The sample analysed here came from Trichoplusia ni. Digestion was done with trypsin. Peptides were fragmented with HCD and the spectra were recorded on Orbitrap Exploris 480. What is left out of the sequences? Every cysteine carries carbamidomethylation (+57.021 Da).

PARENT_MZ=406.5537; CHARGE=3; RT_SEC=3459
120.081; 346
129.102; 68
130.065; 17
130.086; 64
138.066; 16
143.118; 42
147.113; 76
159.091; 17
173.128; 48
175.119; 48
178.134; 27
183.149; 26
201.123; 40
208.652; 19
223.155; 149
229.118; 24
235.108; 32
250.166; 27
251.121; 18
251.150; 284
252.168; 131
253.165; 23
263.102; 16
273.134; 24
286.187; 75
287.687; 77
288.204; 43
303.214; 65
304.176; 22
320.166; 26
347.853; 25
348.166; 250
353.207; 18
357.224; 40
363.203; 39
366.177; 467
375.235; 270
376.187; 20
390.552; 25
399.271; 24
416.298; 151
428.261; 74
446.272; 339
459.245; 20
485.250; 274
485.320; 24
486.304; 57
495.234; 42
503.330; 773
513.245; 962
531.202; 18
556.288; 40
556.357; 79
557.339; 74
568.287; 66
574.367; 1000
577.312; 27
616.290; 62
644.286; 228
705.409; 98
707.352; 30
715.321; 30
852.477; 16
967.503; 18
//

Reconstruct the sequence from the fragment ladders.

Precursor: m/z 406.5537; charge: 3+; neutral mass: 1216.639 Da.

y series read C-terminus first; origin at water plus a proton (19.018):
y1 147.113: +128.095 = K
y2 303.214: +156.101 = R
y3 416.298: +113.084 = L/I
y4 503.330: +87.032 = S
y5 574.367: +71.037 = A
y6 705.409: +131.042 = M
y7 852.477: +147.068 = F
y8 967.503: +115.026 = D
Remaining mass between the last y ion and MH+: 250.14 = a mass that would fit H + L/I

b series, reading in from the N-terminus, initial value a proton (1.007):
b2 251.150: +250.143 = a mass that would fit H + L/I
b3 366.177: +115.027 = D
b4 513.245: +147.068 = F
b5 644.286: +131.041 = M
b6 715.321: +71.035 = A

From these steps alone: <gap 250.143>DFMASLRK. Mass does not tell L from I, so L stands for either.

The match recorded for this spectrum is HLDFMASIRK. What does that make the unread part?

- HL: calculated 250.143, observed 250.143
The whole peptide comes to 1216.639 Da, against 1216.639 measured.

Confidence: confident
Identified fragments: y5 = 574.367, b4 = 513.245, y4 = 503.330, b3 = 366.177, imm. F = 120.081, b2 = 251.150, a4 = 485.250, b3-H2O = 348.166, b5 = 644.286, y3 = 416.298, a2 = 223.155, y4++ = 252.168, y6 = 705.409, y5-H2O = 556.357, y5++ = 287.687, y1 = 147.113, y2-NH3 = 286.187, y5-NH3 = 557.339, internal ASIR = 428.261, y1-H2O = 129.102, y2 = 303.214, y1-NH3 = 130.086, a5 = 616.290, y4-NH3 = 486.304, internal SI-CO = 173.128, b4-H2O = 495.234, internal SIR = 357.224, internal SI = 201.123, internal DF-CO = 235.108, b6 = 715.321, internal LD = 229.118, y4-H2O = 485.320, y3-NH3 = 399.271, internal LDF = 376.187, y3++ = 208.652, y8 = 967.503, y6++ = 353.207, internal DF = 263.102, y7 = 852.477